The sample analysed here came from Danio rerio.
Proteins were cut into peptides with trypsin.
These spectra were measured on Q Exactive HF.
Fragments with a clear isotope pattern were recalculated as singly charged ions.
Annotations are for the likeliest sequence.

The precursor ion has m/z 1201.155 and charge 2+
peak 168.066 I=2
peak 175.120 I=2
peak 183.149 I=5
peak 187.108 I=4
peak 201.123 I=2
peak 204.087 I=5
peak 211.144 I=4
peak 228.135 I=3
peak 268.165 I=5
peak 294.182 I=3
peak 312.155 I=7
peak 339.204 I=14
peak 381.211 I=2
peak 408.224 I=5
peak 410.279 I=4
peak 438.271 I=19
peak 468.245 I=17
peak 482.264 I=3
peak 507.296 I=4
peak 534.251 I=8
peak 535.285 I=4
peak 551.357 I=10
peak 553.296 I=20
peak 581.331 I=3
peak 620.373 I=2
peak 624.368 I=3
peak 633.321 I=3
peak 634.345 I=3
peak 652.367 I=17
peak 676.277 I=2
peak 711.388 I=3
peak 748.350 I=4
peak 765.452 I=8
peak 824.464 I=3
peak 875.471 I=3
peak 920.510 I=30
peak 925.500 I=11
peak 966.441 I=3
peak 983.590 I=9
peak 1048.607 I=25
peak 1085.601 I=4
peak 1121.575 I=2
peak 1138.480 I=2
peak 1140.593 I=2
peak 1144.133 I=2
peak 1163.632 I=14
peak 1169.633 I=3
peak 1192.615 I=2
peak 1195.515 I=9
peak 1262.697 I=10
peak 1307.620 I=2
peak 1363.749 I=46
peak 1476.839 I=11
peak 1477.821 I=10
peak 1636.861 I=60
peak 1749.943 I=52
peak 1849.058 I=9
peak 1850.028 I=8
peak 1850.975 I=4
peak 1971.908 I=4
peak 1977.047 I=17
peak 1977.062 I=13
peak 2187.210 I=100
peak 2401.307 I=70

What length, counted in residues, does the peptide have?
Length: 22 residues.

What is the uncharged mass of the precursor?
Neutral mass = 2 × (m/z − 1.00728) = 2400.295 Da.

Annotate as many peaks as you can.
y2 +FK (294.182), y3 +S (381.211), y4 +S (468.245), y5 +I (581.331), y8 +PEL (920.510), y9 +K (1048.607), y10 +D (1163.632), y11 +V (1262.697), y12 +T (1363.749), y13 +I (1476.839), y14 +C(cam) (1636.861), y15 +I (1749.943), y15++ (875.471), y18 +GAV (1977.062), y20 +PI (2187.210), b3 +DVP (312.155), b5 +IG (482.264), b6 +A (553.296), b7 +V (652.367), b8 +I (765.452), y20-NH3++ (1085.601), b6-H2O (535.285), a2 (187.108), a7 (624.368), parent (2401.307), internal-PI-CO (183.149), internal-TV (201.123), internal-PI (211.144), internal-GAV (228.135), internal-PIG (268.165), internal-PIGA (339.204), internal-PIGAV (438.271), internal-PIGAVI (551.357)

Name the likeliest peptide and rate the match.
- DVPIGAVIC(cam)ITVDKPELISSFK [confident, 99%]

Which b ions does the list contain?
b3, b5, b6, b7 and b8.

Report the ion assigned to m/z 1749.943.
Ion y15 is the peak at m/z 1749.943: the last 15 residues (ICITVDKPELISSFK), charge 1+.

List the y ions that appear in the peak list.
y2, y3, y4, y5, y8, y9, y10, y11, y12, y13, y14, y15, y18 and y20.

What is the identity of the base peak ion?
m/z 2187.210 represents y20, namely the last 20 residues (PIGAVICITVDKPELISSFK), charge 1+.